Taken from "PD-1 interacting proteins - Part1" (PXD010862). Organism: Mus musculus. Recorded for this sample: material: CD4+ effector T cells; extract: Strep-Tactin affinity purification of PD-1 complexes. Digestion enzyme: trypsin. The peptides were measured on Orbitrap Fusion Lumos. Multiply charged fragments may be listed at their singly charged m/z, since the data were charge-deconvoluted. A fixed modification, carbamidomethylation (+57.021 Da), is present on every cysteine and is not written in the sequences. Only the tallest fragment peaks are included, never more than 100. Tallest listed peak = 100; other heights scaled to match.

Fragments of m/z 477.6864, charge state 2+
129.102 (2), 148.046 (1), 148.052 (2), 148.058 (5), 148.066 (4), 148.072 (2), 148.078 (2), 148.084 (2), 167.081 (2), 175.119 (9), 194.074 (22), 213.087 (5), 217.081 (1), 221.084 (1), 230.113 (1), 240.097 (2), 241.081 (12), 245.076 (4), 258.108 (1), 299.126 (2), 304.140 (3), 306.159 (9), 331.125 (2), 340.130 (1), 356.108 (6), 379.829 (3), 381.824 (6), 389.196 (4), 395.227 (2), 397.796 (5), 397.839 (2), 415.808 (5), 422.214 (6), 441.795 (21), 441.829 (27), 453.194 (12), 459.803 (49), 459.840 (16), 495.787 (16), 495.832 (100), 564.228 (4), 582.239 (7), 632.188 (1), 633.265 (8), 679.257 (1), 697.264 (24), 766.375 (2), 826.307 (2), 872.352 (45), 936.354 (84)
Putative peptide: QEDEM[Oxidation]MR (98%)
Modified residues: oxidation on M5
Molecular formula: C35H59N11O16S2
Monoisotopic mass: 953.3583 Da
Measured neutral mass: 953.358 Da
Stretches of unproven order: none
Identified fragments: 175.119 y1+, 306.159 y2+, 453.194 y3+, 582.239 y4+, 697.264 y5+, 826.307 y6+, 258.108 b2+, 389.196 y3-CH4SO+, 564.228 y4-H2O+, 633.265 y5-CH4SO+, 679.257 y5-H2O+, 340.130 y5-H2O++, 240.097 b2-H2O+, 241.081 b2-NH3+, 356.108 b3-NH3+, 632.188 b5-NH3+, 230.113 a2+